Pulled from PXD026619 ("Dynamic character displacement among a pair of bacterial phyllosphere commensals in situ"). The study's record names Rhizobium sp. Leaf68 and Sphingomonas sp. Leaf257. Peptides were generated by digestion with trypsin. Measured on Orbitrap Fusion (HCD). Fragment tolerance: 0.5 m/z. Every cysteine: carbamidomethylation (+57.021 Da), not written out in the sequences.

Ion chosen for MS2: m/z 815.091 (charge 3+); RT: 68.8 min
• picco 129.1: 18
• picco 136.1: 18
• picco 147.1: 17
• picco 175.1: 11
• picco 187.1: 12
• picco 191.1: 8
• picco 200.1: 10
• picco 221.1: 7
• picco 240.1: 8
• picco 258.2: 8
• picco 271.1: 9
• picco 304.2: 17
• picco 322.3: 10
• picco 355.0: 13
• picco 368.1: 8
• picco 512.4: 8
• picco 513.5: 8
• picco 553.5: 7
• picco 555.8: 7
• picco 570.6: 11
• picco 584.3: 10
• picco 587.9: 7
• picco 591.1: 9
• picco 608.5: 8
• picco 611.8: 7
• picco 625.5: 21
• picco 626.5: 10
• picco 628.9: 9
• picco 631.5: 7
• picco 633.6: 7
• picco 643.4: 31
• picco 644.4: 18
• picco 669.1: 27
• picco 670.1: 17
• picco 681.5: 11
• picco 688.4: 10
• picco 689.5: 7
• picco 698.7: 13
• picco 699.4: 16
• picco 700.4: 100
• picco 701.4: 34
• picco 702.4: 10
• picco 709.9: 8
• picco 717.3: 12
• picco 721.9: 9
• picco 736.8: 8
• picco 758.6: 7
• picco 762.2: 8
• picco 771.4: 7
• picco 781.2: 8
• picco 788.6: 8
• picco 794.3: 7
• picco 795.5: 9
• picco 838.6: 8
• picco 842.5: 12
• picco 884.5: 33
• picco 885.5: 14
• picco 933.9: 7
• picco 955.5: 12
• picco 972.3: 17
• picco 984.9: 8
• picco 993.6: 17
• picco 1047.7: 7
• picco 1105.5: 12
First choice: KNGVLISNGAGEAQGYALGPLEER
Confidence: very high, 99%
Elemental formula: C105H171N31O36
Monoisotopic mass: 2442.2503 Da
Bonds covered: 11 of 23
Stretches of unproven order: K1-V4, S7-G9, A10-G11, E12-G15, A17-L18, P20-E22
Annotation: 175.1 is y1 | 304.2 is y2 | 643.4 is y5 | 322.3 is y5++ | 700.4 is y6 | 884.5 is y8 | 1047.7 is y9 | 717.3 is y13++ | 781.2 is y15++ | 200.1 is b4++ | 512.4 is b5 | 625.5 is b6 | 795.5 is y7-H2O | 993.6 is b11-H2O | 771.4 is b16-H2O++ | 136.1 is imm. Y | 626.5 is b6 isotope | 701.4 is y6 isotope | 885.5 is y8 isotope